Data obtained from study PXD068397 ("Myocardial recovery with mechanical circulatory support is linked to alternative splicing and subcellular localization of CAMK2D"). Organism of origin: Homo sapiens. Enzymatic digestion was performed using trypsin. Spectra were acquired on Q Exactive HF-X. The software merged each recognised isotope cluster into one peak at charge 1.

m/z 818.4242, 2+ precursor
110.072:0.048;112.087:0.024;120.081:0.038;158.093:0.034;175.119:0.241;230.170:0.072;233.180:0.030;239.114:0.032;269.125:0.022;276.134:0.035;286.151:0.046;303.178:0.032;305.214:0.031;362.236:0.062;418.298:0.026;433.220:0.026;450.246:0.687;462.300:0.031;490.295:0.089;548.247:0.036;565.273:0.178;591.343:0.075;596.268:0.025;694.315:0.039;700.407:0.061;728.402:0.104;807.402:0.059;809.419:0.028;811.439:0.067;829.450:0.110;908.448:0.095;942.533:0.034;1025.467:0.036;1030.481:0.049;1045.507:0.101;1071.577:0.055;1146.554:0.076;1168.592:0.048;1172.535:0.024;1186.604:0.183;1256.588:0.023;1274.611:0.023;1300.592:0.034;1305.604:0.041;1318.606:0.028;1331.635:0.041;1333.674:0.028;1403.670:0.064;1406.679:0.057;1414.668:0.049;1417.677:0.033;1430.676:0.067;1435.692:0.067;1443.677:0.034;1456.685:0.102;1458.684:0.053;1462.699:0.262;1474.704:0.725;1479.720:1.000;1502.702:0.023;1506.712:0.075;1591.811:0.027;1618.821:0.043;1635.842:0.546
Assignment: (+304.21)-GQTHTLEDFQR, 0.99
Elemental formula: C64[13C]7H111N19[15N]2O23
Bond coverage: 10 of 10
Protein: 3-hydroxyacyl-CoA dehydrogenase type-2 (HSD17B10, Q99714)
Location: 106-116
Organism: Homo sapiens
Order taken from the database: none
Fragment assignments: 110.072 -> H immonium, 112.087 -> R-NH3 immonium, 120.081 -> F immonium, 158.093 -> y1-NH3, 175.119 -> y1, 239.114 -> internal TH, 276.134 -> internal FQ, 286.151 -> y2-NH3, 303.178 -> y2, 305.214 -> tag ion, 362.236 -> b1, 433.220 -> y3-NH3, 450.246 -> y3, 462.300 -> a2, 490.295 -> b2, 548.247 -> y4-NH3, 565.273 -> y4, 591.343 -> b3, 694.315 -> y5, 700.407 -> a4, 728.402 -> b4, 807.402 -> y6, 809.419 -> precursor-H2O²⁺, 811.439 -> b5-H2O, 829.450 -> b5, 908.448 -> y7, 942.533 -> b6, 1045.507 -> y8, 1071.577 -> b7, 1146.554 -> y9, 1168.592 -> b8-H2O, 1186.604 -> b8, 1274.611 -> y10, 1333.674 -> b9, 1635.842 -> precursor